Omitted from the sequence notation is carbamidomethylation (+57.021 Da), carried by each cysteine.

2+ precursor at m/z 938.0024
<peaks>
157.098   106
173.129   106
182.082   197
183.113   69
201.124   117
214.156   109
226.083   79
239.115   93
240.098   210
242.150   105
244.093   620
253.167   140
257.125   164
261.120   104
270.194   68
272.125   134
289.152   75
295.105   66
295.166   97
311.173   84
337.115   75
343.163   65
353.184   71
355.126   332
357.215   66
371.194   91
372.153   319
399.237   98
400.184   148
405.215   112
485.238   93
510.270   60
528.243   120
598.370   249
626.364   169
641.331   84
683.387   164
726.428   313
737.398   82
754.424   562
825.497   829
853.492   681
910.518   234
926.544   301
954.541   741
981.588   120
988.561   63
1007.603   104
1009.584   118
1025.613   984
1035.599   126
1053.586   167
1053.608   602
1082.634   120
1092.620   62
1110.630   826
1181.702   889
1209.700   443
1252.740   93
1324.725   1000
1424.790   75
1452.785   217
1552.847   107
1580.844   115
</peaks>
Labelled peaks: 157.098 internal VG | 173.129 internal VT-CO | 182.082 y1 | 183.113 internal VT-H2O | 201.124 internal VT | 214.156 internal QL-CO | 242.150 internal QL | 244.093 internal DQ | 253.167 b2-NH3 | 257.125 internal QQ | 270.194 b2 | 272.125 internal GVD | 295.166 y2 | 343.163 internal VDQ | 357.215 internal VTVG | 371.194 internal VGVD | 372.153 internal DQQ | 399.237 b3 | 400.184 internal GVDQ | 405.215 y3-H2O | 485.238 internal DQQL | 510.270 b4-NH3 | 598.370 a5 | 626.364 b5 | 683.387 b6 | 726.428 a7 | 737.398 b7-NH3 | 754.424 b7 | 825.497 a8 | 853.492 b8 | 926.544 a9 | 954.541 b9 | 1025.613 a10 | 1035.599 b10-H2O | 1053.608 b10 | 1082.634 a11 | 1092.620 b11-H2O | 1110.630 b11 | 1181.702 a12 | 1209.700 b12 | 1324.725 b13 | 1424.790 a14 | 1452.785 b14 | 1552.847 a15 | 1580.844 b15
Sequence: LREQVGAVTVGVDQQLY, 0.99
Formula: C82H135N23O27; Calculated mass: 1873.9898 Da; Precursor error: +0.3 ppm; Explained intensity: 85%; Backbone bonds with an ion: 14 of 16; Order not fixed by the main ion series: L1-R2, Q4-V5

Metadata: The specimen is from Caenorhabditis elegans. Experimental condition: strain: syp-4::ha(ie29); gfp::cosa-1(meIs8); genotype: HA-tagged SYP-4, GFP-tagged COSA-1; material: meiotic nuclei from germline; time: young adult (48 hours after L1); medium: peptone-enriched nematode growth medium with E. coli OP50; treatment: bait: anti-HA antibody (SYP-4::HA); extract: anti-HA immunoprecipitation, in-gel digestion. Protease: chymotrypsin.